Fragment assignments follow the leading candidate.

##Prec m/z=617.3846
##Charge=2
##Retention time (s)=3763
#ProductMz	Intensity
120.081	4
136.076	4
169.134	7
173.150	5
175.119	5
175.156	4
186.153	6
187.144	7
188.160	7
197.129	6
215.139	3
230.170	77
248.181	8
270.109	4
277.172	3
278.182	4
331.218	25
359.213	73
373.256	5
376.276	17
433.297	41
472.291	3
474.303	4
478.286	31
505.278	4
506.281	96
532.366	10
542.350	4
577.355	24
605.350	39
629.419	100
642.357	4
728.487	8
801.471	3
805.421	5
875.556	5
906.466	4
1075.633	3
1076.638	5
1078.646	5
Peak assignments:
y1 +K(+229.16) 376.276
y2 +G 433.297
y3 +V 532.366
y4 +P 629.419
y5 +V 728.487
y6 +F 875.556
b1 +(+229.16)-E 359.213
b2 +F 506.281
b3 +V 605.350
b5 +PV 801.471
a1 331.218
a2 478.286
a3 577.355
internal-VP-CO 169.134
internal-VP 197.129
immonium F 120.081
tag ion 230.170
ID: (+229.16)-EFVPVGK(+229.16)
Assignment confidence: 99%
Bond coverage: 6 of 6 | Residues whose order the peaks leave open: none

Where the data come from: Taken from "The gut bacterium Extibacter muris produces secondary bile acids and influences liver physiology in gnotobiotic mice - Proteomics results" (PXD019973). Sample from Mus musculus. Conditions of this sample: material: liver. The proteins had been digested by trypsin. What were the spectra measured on? Q Exactive HF.